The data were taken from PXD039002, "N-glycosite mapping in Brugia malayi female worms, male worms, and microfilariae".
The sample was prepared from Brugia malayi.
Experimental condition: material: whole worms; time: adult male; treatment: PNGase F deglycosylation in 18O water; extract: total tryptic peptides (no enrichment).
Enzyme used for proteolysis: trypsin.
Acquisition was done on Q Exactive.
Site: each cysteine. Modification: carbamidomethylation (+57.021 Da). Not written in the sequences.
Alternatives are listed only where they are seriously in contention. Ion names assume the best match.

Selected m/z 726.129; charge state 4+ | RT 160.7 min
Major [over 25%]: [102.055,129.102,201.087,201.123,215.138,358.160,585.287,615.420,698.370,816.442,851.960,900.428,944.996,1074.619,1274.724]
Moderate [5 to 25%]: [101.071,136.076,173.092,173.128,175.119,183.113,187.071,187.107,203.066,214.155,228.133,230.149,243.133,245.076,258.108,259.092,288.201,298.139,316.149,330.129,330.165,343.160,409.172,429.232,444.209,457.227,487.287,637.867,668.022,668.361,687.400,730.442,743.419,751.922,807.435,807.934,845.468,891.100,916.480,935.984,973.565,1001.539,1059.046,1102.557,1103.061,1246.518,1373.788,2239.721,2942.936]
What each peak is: 101.071 is imm Q, 102.055 is imm E, 173.092 is int. EA-28, 173.128 is int. IS-28, 175.119 is y1, 183.113 is int. IS-18, 187.071 is int. GE, 187.107 is int. VS, 201.087 is int. EA, 201.123 is int. IS, 203.066 is int. SD, 215.138 is a2, 228.133 is int. VQ, 230.149 is int. TK, 243.133 is b2, 245.076 is int. ED, 258.108 is int. GEA, 259.092 is int. EE, 288.201 is y2, 298.139 is int. ISD-18, 316.149 is int. ISD, 330.129 is int. EAE, 330.165 is a3, 343.160 is int. DVQ, 358.160 is b3, 429.232 is a4, 444.209 is int. QISD, 457.227 is b4, 487.287 is y8(2+), 585.287 is b5, 615.420 is y5, 637.867 is y11(2+), 668.022 is y18(3+), 668.361 is y18(3+) iso1, 687.400 is y12(2+), 698.370 is b6, 730.442 is y6, 743.419 is y13-17(2+), 751.922 is y13(2+), 807.435 is y14-18(2+), 807.934 is y14-17(2+), 816.442 is y14(2+), 845.468 is y7, 851.960 is y15(2+), 900.428 is b8, 916.480 is y16(2+), 935.984 is y17-18(2+), 944.996 is y17(2+), 973.565 is y8, 1001.539 is y18(2+), 1059.046 is y19(2+), 1074.619 is y9, 1102.557 is y20(2+), 1103.061 is y20(2+) iso1, 1274.724 is y11, 1373.788 is y12
What it could be:
* IEDVQISDLGEAEEVSITKDDTLILR (99%)
Mods: none; Calculated monoisotopic mass: 2900.4866 Da; Bond coverage: 21 of 25; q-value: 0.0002; Neutral mass: 2900.487 Da; Order not fixed by the main ion series: I1-E2, S16-I17, T22-I24